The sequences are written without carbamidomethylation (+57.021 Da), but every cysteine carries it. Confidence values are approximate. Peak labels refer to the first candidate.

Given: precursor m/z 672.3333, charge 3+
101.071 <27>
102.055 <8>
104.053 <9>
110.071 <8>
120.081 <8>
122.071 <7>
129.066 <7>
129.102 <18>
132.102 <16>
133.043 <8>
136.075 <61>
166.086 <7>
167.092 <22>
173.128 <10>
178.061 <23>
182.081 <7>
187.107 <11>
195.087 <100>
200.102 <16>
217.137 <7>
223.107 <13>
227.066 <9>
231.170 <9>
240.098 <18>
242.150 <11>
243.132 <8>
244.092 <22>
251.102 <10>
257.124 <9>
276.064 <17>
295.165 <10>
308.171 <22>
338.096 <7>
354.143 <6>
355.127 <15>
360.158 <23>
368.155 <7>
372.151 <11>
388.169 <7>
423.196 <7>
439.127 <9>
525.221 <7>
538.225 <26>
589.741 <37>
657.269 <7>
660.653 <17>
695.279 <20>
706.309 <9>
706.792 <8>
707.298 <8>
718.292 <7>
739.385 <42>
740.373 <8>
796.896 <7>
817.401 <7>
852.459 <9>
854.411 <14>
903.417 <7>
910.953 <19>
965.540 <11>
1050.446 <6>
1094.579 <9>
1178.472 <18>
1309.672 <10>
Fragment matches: 195.087 = b2, 136.075 = imm(Y), 739.385 = y13++, 101.071 = imm(Q), 538.225 = b5, 308.171 = b3, 167.092 = a2, 910.953 = y16++, 132.102 = y1, 854.411 = y15++, 223.107 = SY-CO internal, 965.540 = y8, 295.165 = y2, 1309.672 = y11, 251.102 = SY internal, 1094.579 = y9, 852.459 = y7, 706.309 = b7, 110.071 = imm(H), 243.132 = EI internal, 102.055 = imm(E), 817.401 = b15++, 423.196 = b4, 796.896 = y14++, 388.169 = b8-H2O++, 1050.446 = b10
First choice: GHLDDPASQEIERGKSYL
Confidence: confident
Theoretical neutral mass: 2013.9756 Da
Cleavages seen: 11 of 17
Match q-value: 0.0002

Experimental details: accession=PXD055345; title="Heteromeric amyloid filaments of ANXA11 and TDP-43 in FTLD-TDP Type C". Sample from Homo sapiens. Recorded for this sample: material: prefrontal cortex, sarkosyl-insoluble filament extract; clinical group: FTLD-TDP type C; extract: sarkosyl-insoluble, chymotrypsin digest; fraction: 2. Digest: chymotrypsin. The peptide ions were fragmented by HCD; the mass spectrometer was Q Exactive Plus.